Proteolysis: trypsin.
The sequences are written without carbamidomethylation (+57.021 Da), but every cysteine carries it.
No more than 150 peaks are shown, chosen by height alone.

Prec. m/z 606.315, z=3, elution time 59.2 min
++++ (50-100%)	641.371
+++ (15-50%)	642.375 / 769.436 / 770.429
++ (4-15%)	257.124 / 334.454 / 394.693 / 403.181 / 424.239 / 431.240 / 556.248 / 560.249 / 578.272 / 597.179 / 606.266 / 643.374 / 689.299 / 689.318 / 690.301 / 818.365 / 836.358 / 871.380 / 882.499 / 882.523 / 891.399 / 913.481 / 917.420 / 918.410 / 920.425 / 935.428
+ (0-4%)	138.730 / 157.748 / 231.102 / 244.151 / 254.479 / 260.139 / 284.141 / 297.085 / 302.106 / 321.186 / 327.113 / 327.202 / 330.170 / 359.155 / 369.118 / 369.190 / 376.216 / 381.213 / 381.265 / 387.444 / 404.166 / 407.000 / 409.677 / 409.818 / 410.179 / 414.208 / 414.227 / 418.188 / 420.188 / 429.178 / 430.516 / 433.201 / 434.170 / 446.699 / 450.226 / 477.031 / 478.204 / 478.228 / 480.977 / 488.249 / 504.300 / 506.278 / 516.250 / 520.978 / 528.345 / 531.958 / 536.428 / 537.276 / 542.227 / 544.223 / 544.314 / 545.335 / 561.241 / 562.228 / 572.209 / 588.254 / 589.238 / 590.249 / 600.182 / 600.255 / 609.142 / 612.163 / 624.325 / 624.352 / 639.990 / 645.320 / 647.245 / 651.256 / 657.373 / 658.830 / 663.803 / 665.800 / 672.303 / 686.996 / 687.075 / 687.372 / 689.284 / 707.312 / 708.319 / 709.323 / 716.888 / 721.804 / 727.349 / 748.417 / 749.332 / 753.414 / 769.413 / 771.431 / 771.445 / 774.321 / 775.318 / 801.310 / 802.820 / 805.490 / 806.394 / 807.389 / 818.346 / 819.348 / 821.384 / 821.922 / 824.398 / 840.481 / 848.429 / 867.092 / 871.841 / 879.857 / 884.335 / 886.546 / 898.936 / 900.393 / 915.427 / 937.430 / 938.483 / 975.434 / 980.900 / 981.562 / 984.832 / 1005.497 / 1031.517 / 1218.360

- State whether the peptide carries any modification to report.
  No reportable modification.

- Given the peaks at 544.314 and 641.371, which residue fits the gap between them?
  The gap equals 97.057 and corresponds to proline (P), which has a residue mass of 97.053.

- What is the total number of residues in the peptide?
  Number of residues: 14.

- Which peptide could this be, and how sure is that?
  QQYWTEVLQPLQQR, confident

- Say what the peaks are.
  431.240 [y(3)] | 544.314 [y(4)] | 641.371 [y(5)] | 321.186 [y(5)++] | 769.436 [y(6)] | 882.523 [y(7)] | 257.124 [b(2)] | 420.188 [b(3)] | 707.312 [b(5)] | 836.358 [b(6)] | 935.428 [b(7)] | 414.208 [y(3)-NH3] | 624.352 [y(5)-NH3] | 588.254 [b(4)-H2O] | 589.238 [b(4)-NH3] | 689.299 [b(5)-H2O] | 690.301 [b(5)-NH3] | 818.346 [b(6)-H2O] | 917.420 [b(7)-H2O] | 918.410 [b(7)-NH3] | 642.375 [y(5) isotope] | 643.374 [y(5) 2nd isotope] | 708.319 [b(5) isotope] | 709.323 [b(5) 2nd isotope] | 819.348 [b(6)-H2O isotope]

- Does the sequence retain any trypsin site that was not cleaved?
  No site was missed.

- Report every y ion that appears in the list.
  y3, y4, y5, y6 and y7.

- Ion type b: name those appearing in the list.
  b2, b3, b5, b6 and b7.

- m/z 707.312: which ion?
  At m/z 707.312: b(5), corresponding to the first 5 residues (QQYWT), charge 1+.